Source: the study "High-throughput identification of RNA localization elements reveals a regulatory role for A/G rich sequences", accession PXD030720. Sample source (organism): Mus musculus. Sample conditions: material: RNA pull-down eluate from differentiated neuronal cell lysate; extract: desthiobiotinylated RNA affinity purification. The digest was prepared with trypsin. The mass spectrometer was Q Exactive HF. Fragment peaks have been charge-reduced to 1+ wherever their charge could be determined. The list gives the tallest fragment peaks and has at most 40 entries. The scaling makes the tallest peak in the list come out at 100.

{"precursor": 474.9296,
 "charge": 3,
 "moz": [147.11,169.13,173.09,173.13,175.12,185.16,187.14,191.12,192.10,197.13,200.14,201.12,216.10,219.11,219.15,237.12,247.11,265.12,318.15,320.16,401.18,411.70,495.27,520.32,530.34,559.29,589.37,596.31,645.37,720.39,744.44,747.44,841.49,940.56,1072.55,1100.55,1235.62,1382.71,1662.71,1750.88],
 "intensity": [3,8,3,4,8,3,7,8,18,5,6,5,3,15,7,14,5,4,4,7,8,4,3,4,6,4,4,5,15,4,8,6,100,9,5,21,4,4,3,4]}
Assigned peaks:
ion	m/z
y7	841.49
internal AF	219.11
y5	645.37
a2	237.12
y8	940.56
internal VP-CO	169.13
internal AF-CO	191.12
y6	744.44
y1	175.12
internal TAF	320.16
y4	530.34
b2-H2O	247.11
internal VP	197.13
b2	265.12
b3-H2O	318.15
internal TA	173.09
Ranked matches: {"YTAFVPVDINKR": 0.99}
PTMs: none | Elemental formula: C66H103N17O18 | Calculated monoisotopic mass: 1421.7667 Da | Mass error: +0.2 ppm | Explained intensity: 61% | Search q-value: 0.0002 | Protein: von Willebrand factor A domain-containing protein 5B1 (Vwa5b1, A9Z1V5) | Species: Mus musculus | Measured neutral mass: 1421.767 Da